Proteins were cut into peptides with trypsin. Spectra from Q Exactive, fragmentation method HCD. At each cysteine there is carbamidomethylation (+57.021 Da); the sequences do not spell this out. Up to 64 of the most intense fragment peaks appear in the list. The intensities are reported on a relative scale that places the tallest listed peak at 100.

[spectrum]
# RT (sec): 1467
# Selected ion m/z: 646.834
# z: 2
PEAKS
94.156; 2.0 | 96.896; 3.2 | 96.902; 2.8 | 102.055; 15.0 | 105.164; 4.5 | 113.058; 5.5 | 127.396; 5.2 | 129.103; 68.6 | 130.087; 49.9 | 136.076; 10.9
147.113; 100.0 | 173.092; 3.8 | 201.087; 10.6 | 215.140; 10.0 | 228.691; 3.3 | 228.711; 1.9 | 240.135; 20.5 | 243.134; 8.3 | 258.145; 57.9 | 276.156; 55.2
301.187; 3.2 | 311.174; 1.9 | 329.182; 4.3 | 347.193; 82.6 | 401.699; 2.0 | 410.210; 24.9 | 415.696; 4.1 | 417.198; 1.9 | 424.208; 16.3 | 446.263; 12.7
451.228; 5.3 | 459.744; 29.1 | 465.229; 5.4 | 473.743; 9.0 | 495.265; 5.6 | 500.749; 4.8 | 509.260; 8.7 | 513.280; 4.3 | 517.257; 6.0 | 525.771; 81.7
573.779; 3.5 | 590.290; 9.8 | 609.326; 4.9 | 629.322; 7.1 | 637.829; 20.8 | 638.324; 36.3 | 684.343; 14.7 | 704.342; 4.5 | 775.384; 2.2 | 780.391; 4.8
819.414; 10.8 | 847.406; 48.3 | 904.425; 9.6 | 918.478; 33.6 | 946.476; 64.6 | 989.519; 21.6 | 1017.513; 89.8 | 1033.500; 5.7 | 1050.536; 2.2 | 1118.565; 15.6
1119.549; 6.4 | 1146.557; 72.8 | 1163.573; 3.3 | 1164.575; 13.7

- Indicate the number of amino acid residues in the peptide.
  11 residues.

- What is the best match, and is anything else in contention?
  LENRGNYVAEK (99%)

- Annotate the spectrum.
  - y(1), 147.113
- y(2), 276.156
- y(3), 347.193
- y(4), 446.263
- y(5), 609.326
- y(7), 780.391
- y(9), 1050.536
- y(9)(2+), 525.771
- y(10)(2+), 590.290
- b(2), 243.134
- b(4), 513.280
- b(6), 684.343
- b(7), 847.406
- b(7)(2+), 424.208
- b(8), 946.476
- b(8)(2+), 473.743
- b(9), 1017.513
- b(9)(2+), 509.260
- b(10), 1146.557
- b(10)(2+), 573.779
- y(1)-18, 129.103
- y(1)-17, 130.087
- y(2)-18, 258.145
- y(8)-18, 918.478
- y(8)-18(2+), 459.744
- y(9)-17, 1033.500
- y(9)-17(2+), 517.257
- b(4)-18, 495.265
- b(7)-17(2+), 415.696
- b(8)-17(2+), 465.229
- b(9)-17(2+), 500.749
- a(2), 215.140
- a(3), 329.182
- a(7), 819.414
- a(9), 989.519
- a(10), 1118.565
- precursor-18(2+), 637.829
- precursor-17(2+), 638.324
- internal AE-28, 173.092
- internal AE, 201.087
- immonium E, 102.055
- immonium Y, 136.076

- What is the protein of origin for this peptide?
  Betaine--homocysteine S-methyltransferase 1 (Bhmt, O35490), residues 83 to 93; number of other genes with the same peptide: 1.

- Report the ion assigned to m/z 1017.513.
  The annotation at m/z 1017.513 is b(9), which stands for the first 9 residues (LENRGNYVA), charge 1+.